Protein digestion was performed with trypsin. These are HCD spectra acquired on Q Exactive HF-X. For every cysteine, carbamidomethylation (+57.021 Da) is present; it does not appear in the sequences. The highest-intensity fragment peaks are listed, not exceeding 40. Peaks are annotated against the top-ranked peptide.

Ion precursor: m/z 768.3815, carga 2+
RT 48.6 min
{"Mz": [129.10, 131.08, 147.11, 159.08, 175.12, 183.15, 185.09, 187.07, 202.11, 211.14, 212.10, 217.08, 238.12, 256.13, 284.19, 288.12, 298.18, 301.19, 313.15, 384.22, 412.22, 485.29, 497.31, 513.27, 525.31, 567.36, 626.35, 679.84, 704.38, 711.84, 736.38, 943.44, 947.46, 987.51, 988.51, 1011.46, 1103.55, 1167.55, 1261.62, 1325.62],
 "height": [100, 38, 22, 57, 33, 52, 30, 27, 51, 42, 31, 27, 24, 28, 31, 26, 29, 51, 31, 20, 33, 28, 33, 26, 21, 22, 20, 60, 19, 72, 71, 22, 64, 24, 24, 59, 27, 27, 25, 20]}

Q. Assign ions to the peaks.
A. y1 +R at 175.12; y9 at 1011.46; y11 +GV at 1167.55; y13 +SA at 1325.62; y14^2 +P at 711.84; b2 +LP at 211.14; b3 +S at 298.18; b6 +AGV at 525.31; y9-CH4SO at 947.46; y11-CH4SO at 1103.55; y13-CH4SO at 1261.62; y14-CH4SO^2 at 679.84; a2 at 183.15; a6 at 497.31; precursor-CH4SO^2 at 736.38; PSA-H2O internal at 238.12; PSA internal at 256.13; PSAG internal at 313.15; PSAGV internal at 412.22

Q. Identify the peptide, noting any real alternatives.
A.
#1 LPSAGVGDM[+15.9949]VM[+15.9949]ATVR, confident

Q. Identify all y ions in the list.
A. y1, y9, y11, y13 and y14.

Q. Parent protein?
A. 60S ribosomal protein L23 (Esi_0174_0048, D8LGN4), residues 52 to 66.